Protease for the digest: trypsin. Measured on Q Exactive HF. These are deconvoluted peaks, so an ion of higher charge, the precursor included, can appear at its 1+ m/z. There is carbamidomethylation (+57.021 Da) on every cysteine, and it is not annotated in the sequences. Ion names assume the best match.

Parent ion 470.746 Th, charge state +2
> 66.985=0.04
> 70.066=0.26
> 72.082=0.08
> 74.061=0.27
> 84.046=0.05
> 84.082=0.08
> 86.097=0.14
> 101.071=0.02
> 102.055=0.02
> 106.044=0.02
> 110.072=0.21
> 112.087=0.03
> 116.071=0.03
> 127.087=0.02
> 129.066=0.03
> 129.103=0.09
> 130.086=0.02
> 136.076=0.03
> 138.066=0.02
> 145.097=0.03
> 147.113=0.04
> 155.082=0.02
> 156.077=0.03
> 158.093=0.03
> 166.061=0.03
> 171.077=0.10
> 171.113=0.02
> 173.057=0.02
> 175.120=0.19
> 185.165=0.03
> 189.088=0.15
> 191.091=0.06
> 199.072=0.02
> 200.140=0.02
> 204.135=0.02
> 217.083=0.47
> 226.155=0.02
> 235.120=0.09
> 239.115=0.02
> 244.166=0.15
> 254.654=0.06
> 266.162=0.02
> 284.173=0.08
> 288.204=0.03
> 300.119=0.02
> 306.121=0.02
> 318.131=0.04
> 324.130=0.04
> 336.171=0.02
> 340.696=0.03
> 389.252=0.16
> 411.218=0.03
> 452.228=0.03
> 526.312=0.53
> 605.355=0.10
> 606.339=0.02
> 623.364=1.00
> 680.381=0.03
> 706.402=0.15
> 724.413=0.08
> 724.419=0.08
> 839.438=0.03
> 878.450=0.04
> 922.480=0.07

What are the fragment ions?
- 175.120: y1
- 288.204: y2
- 389.252: y3
- 526.312: y4
- 623.364: y5
- 724.413: y6
- 839.438: y7
- 217.083: b2
- 318.131: b3
- 158.093: y1-NH3
- 254.654: y4-H2O^2
- 605.355: y5-H2O
- 606.339: y5-NH3
- 706.402: y6-H2O
- 411.218: y7-H2O^2
- 199.072: b2-H2O
- 300.119: b3-H2O
- 74.061: a1
- 189.088: a2
- 235.120: int PH
- 239.115: int HT
- 70.066: P immonium
- 86.097: L/I immonium
- 110.072: H immonium
- 112.087: R-NH3 immonium

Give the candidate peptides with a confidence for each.
TDTPHTLR [99%]

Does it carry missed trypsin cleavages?
No missed sites.

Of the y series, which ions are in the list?
y1, y2, y3, y4, y5, y6 and y7.

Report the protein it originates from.
Maleylpyruvate isomerase family mycothiol-dependent enzyme (SRIMR7_34890, A0ABY3ZAZ9), residues 166 to 173.